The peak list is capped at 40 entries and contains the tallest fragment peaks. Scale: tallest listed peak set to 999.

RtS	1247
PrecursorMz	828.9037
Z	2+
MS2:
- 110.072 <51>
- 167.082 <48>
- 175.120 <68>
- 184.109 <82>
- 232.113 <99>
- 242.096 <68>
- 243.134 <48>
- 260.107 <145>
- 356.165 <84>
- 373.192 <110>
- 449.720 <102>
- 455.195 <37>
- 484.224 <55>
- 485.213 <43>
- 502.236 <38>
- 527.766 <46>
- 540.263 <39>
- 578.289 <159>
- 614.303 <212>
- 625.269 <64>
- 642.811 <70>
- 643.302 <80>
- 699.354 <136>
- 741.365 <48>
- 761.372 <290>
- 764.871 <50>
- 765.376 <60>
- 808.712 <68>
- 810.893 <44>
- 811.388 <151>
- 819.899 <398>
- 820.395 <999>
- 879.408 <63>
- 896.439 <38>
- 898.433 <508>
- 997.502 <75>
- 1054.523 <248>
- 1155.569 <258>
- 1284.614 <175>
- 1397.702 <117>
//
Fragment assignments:
* 820.395 = prec-NH3 2+
* 898.433 = y7
* 819.899 = prec-H2O 2+
* 761.372 = y6
* 1155.569 = y10
* 1054.523 = y9
* 614.303 = y5
* 1284.614 = y11
* 578.289 = y10 2+
* 260.107 = b2
* 699.354 = y12 2+
* 1397.702 = y12
* 373.192 = b3
* 449.720 = y7 2+
* 232.113 = a2
* 356.165 = b3-NH3
* 997.502 = y8
* 642.811 = y11 2+
* 175.120 = y1
* 242.096 = b2-H2O
* 879.408 = b8-NH3
* 765.376 = y13 2+ iso1
* 484.224 = b4-H2O
* 110.072 = immonium H
* 764.871 = y13 2+
* 243.134 = internal LE
* 741.365 = b7-H2O
* 527.766 = y9 2+
* 485.213 = b4-NH3
* 502.236 = b4
* 896.439 = b8
Match: QMLETGVHFGH[Oxidation]QTR 0.70
Neutral mass: 1655.793 Da

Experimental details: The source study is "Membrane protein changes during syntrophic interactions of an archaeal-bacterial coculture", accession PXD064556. The study's record names Nitratidesulfovibrio vulgaris str. Hildenborough and Methanococcus maripaludis S2. Proteolysis: trypsin. MS/MS on Orbitrap Exploris 480, fragmentation by HCD.